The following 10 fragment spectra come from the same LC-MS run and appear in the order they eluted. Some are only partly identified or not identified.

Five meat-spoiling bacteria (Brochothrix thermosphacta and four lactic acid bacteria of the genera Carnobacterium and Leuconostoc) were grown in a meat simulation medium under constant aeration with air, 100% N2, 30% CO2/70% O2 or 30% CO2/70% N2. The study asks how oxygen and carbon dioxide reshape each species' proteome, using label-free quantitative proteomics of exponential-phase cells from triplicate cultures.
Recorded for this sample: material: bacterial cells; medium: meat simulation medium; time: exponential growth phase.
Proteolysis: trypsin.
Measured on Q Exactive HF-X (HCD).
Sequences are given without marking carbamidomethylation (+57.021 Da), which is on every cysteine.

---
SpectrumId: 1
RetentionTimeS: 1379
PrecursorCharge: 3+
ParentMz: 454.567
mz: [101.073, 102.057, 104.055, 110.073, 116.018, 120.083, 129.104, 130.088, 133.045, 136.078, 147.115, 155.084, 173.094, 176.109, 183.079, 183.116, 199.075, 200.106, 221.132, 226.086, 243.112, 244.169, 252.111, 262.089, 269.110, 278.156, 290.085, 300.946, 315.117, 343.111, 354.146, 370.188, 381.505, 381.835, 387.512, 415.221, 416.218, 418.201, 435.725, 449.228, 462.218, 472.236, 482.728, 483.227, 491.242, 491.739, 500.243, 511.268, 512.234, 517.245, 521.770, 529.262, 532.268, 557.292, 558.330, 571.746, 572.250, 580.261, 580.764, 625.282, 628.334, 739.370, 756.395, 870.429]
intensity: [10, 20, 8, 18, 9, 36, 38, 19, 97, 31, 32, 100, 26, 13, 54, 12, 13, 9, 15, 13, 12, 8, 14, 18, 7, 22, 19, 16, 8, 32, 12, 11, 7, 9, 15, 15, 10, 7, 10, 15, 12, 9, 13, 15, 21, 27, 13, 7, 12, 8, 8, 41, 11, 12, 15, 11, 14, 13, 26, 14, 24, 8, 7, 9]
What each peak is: {"H immonium": 110.07, "F immonium": 120.08, "y1-NH3": 130.09, "y1": 147.12, "a2": 221.13, "y4": 462.22, "y8++": 472.24, "y9++": 521.77}
Call: FTAVTDHKEEGK (fairly confident)
Backbone bonds with an ion: 4 of 11 | Protein's organism: Carnobacterium divergens | Precursor neutral mass: 1360.679 Da

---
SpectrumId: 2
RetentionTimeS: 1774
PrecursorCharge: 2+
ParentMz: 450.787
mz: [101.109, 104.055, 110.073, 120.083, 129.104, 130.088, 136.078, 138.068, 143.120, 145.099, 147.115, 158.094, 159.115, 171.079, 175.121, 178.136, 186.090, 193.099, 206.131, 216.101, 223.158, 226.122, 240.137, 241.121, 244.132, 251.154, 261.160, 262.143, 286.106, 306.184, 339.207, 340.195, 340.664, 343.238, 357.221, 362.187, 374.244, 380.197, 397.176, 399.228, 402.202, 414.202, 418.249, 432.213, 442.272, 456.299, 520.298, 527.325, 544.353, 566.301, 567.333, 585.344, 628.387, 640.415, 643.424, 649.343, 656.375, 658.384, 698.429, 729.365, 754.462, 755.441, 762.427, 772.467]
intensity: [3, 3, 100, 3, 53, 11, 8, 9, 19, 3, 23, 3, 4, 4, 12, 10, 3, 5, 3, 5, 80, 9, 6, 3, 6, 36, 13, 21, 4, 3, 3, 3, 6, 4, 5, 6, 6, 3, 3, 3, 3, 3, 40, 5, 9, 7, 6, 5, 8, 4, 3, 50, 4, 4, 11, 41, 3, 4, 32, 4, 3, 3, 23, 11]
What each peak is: {"a1": 101.11, "y1-H2O": 129.10, "y1-NH3": 130.09, "y1": 147.12, "b2-H2O": 240.14, "b2-NH3": 241.12, "y2-NH3": 244.13, "y2": 261.16, "b3-H2O": 339.21, "b3-NH3": 340.20, "b3": 357.22, "y3": 374.24, "p-NH3++": 442.27, "b5": 527.33, "y5": 544.35, "b6": 640.42, "y6": 643.42, "b7": 754.46, "y7-NH3": 755.44, "y7": 772.47}
Call: KEVGILNK (confident)
Backbone bonds with an ion: 6 of 7 | Protein's organism: Carnobacterium divergens | Precursor neutral mass: 899.559 Da

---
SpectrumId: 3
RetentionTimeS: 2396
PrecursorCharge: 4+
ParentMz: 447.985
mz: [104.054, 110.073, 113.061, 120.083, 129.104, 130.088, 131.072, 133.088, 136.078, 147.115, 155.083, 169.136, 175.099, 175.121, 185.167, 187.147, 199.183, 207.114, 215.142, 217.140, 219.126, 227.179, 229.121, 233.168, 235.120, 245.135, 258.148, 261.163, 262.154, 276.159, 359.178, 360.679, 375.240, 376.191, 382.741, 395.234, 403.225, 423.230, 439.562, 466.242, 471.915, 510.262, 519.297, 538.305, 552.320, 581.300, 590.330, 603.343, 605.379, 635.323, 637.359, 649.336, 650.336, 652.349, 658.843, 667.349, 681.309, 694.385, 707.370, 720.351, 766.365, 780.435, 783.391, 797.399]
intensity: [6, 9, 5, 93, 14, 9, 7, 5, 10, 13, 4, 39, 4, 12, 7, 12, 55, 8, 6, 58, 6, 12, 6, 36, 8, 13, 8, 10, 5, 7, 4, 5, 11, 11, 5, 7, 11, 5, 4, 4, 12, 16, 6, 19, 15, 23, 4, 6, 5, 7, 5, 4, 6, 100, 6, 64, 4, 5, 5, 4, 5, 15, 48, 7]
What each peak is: {"H immonium": 110.07, "F immonium": 120.08, "y1-H2O": 129.10, "y1-NH3": 130.09, "y1": 147.12, "a2": 233.17, "y2-H2O": 258.15, "b2": 261.16, "y2": 276.16, "b3": 376.19, "y3": 423.23, "y11+++": 439.56, "y12+++": 471.92, "y4": 510.26, "y5": 581.30, "y11++": 658.84, "y6": 694.39, "y12++": 707.37, "internal-PHNKNE": 720.35}
Call: FIDPHNKNELASFEK (confident)
Backbone bonds with an ion: 9 of 14 | Protein's organism: Carnobacterium divergens | Precursor neutral mass: 1787.911 Da
Probably co-isolated: IMNYLSR/2 at m/z 448.74, with y1 175.12, b2 245.14, y2 262.15, b3 359.18, y3 375.24, y4 538.31, y5 652.35, y6 783.39

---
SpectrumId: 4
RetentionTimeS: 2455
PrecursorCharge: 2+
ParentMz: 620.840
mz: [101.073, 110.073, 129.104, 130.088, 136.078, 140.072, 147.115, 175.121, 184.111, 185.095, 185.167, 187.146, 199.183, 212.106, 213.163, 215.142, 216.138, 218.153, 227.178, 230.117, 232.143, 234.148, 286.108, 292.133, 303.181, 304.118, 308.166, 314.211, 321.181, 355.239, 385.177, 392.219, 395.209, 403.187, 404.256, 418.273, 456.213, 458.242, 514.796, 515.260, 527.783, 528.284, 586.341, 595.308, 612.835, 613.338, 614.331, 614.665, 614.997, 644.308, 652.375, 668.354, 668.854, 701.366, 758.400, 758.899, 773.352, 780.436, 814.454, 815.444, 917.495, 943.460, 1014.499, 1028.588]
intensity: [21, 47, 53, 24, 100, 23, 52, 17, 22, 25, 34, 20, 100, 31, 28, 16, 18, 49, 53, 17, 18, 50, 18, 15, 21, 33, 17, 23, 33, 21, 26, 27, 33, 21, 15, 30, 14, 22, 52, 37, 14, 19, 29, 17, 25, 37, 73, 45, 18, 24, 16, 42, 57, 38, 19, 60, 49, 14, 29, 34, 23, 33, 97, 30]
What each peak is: {"y1": 175.12, "a2": 199.18, "b2": 227.18, "y2": 232.14, "y3": 303.18, "b4": 355.24, "y5": 515.26, "y6": 644.31, "y7": 773.35, "y9": 943.46, "y10": 1014.50}
Call: IIAGIEEPDAGR (confident)
Backbone bonds with an ion: 9 of 11 | Precursor neutral mass: 1239.665 Da
Probably co-isolated: IVTLLDKPEGR/2 at m/z 620.87, with b2 213.16, b3 314.21, y4 458.24, y5 586.34, y6 701.37, y7 814.45, y9 1028.59

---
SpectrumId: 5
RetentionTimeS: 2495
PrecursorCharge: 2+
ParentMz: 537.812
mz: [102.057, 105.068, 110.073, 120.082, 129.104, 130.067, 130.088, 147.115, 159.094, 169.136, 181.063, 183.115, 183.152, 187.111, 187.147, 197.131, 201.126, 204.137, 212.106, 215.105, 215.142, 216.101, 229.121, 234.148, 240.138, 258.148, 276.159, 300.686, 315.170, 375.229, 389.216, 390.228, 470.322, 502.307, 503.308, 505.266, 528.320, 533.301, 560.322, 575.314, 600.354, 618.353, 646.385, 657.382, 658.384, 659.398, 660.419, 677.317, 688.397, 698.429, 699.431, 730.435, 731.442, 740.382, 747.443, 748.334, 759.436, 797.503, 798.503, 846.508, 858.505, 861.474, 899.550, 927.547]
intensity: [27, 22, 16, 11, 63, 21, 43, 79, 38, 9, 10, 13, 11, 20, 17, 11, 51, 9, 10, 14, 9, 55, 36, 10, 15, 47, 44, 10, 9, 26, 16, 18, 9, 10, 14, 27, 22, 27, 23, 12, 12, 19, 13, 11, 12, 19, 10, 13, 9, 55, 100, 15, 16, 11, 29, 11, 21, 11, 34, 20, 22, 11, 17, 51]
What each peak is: {"a1": 102.06, "y1-H2O": 129.10, "y1-NH3": 130.09, "y1": 147.12, "a2": 201.13, "b2": 229.12, "y5-H2O++": 258.15, "y5": 533.30, "y6": 646.39, "y8": 846.51}
Call: EVVTISVEAK (fairly confident)
Backbone bonds with an ion: 4 of 9 | Protein's organism: Carnobacterium divergens | Precursor neutral mass: 1073.609 Da

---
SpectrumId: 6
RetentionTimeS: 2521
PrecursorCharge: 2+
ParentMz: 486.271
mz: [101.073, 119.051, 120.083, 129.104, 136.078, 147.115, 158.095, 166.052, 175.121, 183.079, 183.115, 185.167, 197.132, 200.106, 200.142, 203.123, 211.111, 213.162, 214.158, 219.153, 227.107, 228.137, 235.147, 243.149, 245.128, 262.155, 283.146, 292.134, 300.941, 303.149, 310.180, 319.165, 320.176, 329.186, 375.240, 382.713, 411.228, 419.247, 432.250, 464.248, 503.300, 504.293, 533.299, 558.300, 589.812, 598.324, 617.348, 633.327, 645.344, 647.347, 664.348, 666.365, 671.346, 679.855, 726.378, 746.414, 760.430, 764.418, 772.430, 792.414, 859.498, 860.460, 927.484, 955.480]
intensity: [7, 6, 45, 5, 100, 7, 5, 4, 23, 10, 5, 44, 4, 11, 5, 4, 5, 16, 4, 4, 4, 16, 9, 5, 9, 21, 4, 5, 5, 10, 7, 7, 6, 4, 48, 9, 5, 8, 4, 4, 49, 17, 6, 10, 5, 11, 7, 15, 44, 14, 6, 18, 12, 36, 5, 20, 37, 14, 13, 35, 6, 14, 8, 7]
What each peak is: {"Q immonium": 101.07, "F immonium": 120.08, "y1-H2O": 129.10, "Y immonium": 136.08, "y1": 147.12, "b2-NH3": 183.08, "b2": 200.11, "b3-H2O": 283.15, "y2": 310.18, "y3": 411.23, "y4": 558.30, "y6": 772.43}
Call: AQTIFTYK (fairly confident)
Backbone bonds with an ion: 5 of 7 | Precursor neutral mass: 970.527 Da
Probably co-isolated: VYRPEFYQISR/3 at m/z 486.60, with y1 175.12, y2 262.16, y3 375.24, b3 419.25, y4 503.30, b5 645.34, y5 666.37, b6 792.41, b7 955.48

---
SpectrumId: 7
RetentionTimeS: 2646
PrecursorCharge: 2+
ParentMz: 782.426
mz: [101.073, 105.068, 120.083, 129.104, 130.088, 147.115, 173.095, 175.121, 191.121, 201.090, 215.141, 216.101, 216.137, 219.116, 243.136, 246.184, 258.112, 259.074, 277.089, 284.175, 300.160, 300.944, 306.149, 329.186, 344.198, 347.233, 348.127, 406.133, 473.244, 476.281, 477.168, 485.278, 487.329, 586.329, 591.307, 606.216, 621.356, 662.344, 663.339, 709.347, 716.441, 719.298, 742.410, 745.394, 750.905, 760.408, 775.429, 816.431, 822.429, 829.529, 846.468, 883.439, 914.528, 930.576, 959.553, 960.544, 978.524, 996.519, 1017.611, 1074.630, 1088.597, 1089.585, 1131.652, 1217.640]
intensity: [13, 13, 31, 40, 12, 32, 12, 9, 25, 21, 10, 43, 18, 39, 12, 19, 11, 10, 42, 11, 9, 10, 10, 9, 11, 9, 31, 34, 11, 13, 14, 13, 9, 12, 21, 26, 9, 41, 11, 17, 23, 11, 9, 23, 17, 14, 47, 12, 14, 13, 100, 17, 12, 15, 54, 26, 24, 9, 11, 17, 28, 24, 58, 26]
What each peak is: {"Q immonium": 101.07, "y1-H2O": 129.10, "y1-NH3": 130.09, "y1": 147.12, "b2": 216.14, "b3": 344.20, "b4": 473.24, "b5": 586.33, "y7": 709.35, "b7": 742.41, "y8": 822.43, "y10-CH4SO": 914.53, "y10": 978.52}
Call: SKQEIGVIGMAVM(ox)GK (tentative); alternatively SKQEIGVIGM(ox)AVMGK (doubtful)
Precursor neutral mass: 1562.837 Da
Probably co-isolated: AEM(ox)EEIALADETVK/2 at m/z 782.89, with b2 201.09, y2 246.18, y3 347.23, b3 348.13, y4 476.28, b4 477.17, y5 591.31, b5 606.22, y6 662.34, b6 719.30, y7 775.43, y8 846.47, y9 959.55, y10 1088.60, y11 1217.64

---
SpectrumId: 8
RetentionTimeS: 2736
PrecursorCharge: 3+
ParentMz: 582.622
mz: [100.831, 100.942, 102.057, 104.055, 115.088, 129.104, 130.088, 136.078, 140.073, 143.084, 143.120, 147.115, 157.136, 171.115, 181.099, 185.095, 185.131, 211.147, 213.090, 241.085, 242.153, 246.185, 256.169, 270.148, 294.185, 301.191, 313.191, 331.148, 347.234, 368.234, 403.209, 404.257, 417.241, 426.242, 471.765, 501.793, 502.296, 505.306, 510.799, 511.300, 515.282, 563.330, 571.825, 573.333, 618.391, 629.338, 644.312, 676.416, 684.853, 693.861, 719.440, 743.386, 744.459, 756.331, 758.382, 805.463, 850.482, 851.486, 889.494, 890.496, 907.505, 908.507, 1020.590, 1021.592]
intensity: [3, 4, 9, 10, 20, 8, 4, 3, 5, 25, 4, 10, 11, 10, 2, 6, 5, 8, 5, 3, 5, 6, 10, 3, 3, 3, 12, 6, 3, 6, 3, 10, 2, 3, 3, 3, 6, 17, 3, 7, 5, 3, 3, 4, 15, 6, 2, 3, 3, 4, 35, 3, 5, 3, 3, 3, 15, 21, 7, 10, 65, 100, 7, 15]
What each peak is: {"a1": 102.06, "M immonium": 104.06, "y1-H2O": 129.10, "y1-NH3": 130.09, "y1": 147.12, "b2-H2O": 213.09, "y2": 246.19, "y8++": 471.77, "y9++": 515.28, "y5": 563.33, "y10++": 571.83, "y11++": 629.34, "y6": 676.42, "y12-H2O++": 684.85, "y12++": 693.86, "y13++": 758.38, "y7": 805.46}
Call: ETEEDLSHELAVM(ox)VK (fairly confident)
Backbone bonds with an ion: 11 of 14 | Precursor neutral mass: 1744.844 Da
Probably co-isolated: AAIGMTLTGTVK/2 at m/z 581.84, with b2 143.08, b3 256.17, b4 313.19, y3 347.23, y4 404.26, y5 505.31, y6 618.39, y7 719.44, y8 850.48, y9 907.51, y10 1020.59

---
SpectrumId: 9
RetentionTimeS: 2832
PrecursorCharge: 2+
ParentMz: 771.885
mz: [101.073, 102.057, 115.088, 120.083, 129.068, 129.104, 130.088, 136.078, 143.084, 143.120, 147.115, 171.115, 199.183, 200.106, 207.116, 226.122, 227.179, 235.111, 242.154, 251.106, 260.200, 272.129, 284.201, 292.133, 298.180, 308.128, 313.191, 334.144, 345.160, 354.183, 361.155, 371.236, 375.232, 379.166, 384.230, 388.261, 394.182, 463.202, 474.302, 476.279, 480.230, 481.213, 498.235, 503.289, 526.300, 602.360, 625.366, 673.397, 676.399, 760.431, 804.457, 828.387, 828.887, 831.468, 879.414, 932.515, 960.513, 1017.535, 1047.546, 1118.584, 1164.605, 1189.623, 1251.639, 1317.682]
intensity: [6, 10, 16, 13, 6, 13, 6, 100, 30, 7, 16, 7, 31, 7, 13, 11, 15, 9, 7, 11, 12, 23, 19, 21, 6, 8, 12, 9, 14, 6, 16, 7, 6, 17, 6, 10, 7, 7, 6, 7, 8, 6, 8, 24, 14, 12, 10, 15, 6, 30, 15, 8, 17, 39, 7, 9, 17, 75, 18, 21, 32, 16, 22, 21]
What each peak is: {"a2": 101.07, "E immonium": 102.06, "F immonium": 120.08, "b2": 129.07, "y1-H2O": 129.10, "y1-NH3": 130.09, "Y immonium": 136.08, "internal-AV-CO": 143.12, "y1": 147.12, "internal-AV": 171.12, "internal-SF-CO": 207.12, "internal-SF": 235.11, "internal-QL": 242.15, "internal-YS": 251.11, "y2": 260.20, "b3": 292.13, "internal-GYS": 308.13, "internal-FGE": 334.14, "b4-H2O": 361.16, "y3-NH3": 371.24, "b4": 379.17, "y3": 388.26, "y4": 503.29, "y5": 602.36, "y6": 673.40, "y7": 760.43, "y8": 831.47, "y9": 960.51, "y10": 1017.54, "y11": 1164.61, "y12": 1251.64}
Call: AGYSFGEASAVDQLK (confident)
Backbone bonds with an ion: 13 of 14 | Protein's organism: Carnobacterium divergens | Precursor neutral mass: 1541.755 Da
Probably co-isolated: ILGAAADQGASLSEIK/2 at m/z 772.43, with b2 227.18, b3 284.20, y4 476.28, y6 676.40, y8 804.46, y9 932.52, y10 1047.55, y11 1118.58, y12 1189.62, y14 1317.68

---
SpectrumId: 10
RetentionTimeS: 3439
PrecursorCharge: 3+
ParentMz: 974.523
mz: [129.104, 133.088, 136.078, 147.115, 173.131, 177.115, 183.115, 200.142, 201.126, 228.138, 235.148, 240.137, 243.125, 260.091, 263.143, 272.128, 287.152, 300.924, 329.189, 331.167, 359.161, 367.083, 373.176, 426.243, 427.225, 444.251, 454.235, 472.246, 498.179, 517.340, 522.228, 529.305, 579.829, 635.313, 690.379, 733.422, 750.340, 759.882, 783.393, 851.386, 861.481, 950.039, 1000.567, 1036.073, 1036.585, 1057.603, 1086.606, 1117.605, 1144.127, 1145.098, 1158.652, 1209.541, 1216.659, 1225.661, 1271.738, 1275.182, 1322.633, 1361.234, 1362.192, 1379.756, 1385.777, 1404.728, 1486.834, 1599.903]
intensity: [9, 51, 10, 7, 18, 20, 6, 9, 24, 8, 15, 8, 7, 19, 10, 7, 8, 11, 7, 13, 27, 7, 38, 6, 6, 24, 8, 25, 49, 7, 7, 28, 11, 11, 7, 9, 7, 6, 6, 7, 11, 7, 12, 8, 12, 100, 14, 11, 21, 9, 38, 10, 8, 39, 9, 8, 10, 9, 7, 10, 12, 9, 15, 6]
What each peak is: {"y1-H2O": 129.10, "Y immonium": 136.08, "y1": 147.12, "a2": 173.13, "b2-H2O": 183.12, "internal-NL-CO": 200.14, "b2": 201.13, "internal-NL": 228.14, "internal-VY-CO": 235.15, "b3-H2O": 240.14, "internal-SGD": 260.09, "internal-VY": 263.14, "internal-GDV": 272.13, "internal-LTN": 329.19, "internal-TATG": 331.17, "internal-SGDV": 359.16, "b4": 373.18, "internal-NLTP": 426.24, "a5": 444.25, "b5-H2O": 454.24, "b5": 472.25, "y4": 517.34, "y9++": 529.31, "y10++": 579.83, "b6": 635.31, "y6": 733.42, "b7": 750.34, "b8": 851.39, "y7": 861.48, "y17++": 950.04, "y18++": 1000.57, "y19++": 1036.07, "y9": 1057.60, "y20++": 1086.61, "y21++": 1144.13, "y10": 1158.65, "b12": 1209.54, "y22-H2O++": 1216.66, "y22++": 1225.66, "y11": 1271.74, "y23++": 1275.18, "b13": 1322.63, "y12": 1385.78, "y26++": 1404.73, "y13": 1486.83, "y14": 1599.90}
Call: LSGDVYDTATGELLTNLTPVQTDELKK (fairly confident)
Backbone bonds with an ion: 20 of 26 | Protein's organism: Carnobacterium divergens | Precursor neutral mass: 2920.547 Da